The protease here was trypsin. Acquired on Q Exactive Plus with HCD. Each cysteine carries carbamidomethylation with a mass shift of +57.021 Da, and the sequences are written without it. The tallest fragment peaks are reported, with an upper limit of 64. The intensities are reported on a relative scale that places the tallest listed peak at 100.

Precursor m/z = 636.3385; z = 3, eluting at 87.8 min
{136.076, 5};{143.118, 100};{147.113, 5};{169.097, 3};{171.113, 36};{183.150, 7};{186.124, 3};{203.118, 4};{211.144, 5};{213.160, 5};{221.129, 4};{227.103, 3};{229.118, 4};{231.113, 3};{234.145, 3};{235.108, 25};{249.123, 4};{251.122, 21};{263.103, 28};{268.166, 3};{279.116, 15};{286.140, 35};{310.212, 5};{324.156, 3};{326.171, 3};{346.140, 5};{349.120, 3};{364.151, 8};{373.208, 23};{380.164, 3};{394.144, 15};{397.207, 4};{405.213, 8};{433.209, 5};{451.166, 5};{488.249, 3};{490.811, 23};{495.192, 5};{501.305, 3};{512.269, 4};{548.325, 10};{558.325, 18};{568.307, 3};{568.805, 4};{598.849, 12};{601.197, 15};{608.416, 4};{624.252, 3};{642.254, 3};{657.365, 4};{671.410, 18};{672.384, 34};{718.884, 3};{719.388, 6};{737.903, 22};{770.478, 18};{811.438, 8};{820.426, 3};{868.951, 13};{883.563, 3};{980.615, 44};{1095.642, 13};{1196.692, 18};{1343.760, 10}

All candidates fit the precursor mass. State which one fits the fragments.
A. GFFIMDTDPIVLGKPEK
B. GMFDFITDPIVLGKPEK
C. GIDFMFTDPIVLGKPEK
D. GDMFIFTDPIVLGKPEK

C, namely GIDFMFTDPIVLGKPEK. Count the b and y ions that match: 13 for A, 14 for B, 21 for C and 16 for D.

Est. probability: 0.99
Fragment annotation: 143.118 = a2 | 147.113 = y1 | 171.113 = b2 | 183.150 = int. PI-CO | 186.124 = int. GK | 211.144 = int. PI | 213.160 = int. IV | 221.129 = int. FT-CO | 227.103 = int. PE | 229.118 = int. ID | 231.113 = int. FT-H2O | 235.108 = int. DF-CO | 249.123 = int. FT | 251.122 = int. FM-CO | 263.103 = int. DF | 279.116 = int. FM | 286.140 = b3 | 310.212 = int. PIV | 326.171 = int. DPI | 346.140 = int. FTD-H2O | 364.151 = int. FTD | 373.208 = y3 | 380.164 = int. MFT | 394.144 = int. DFM | 405.213 = a4 | 433.209 = b4 | 490.811 = y9²⁺ | 495.192 = int. MFTD | 501.305 = y4 | 548.325 = y10²⁺ | 558.325 = y5 | 598.849 = y11²⁺ | 608.416 = int. PIVLGK | 671.410 = y6 | 672.384 = y12²⁺ | 737.903 = y13²⁺ | 770.478 = y7 | 811.438 = y14²⁺ | 868.951 = y15²⁺ | 883.563 = y8 | 980.615 = y9 | 1095.642 = y10 | 1196.692 = y11 | 1343.760 = y12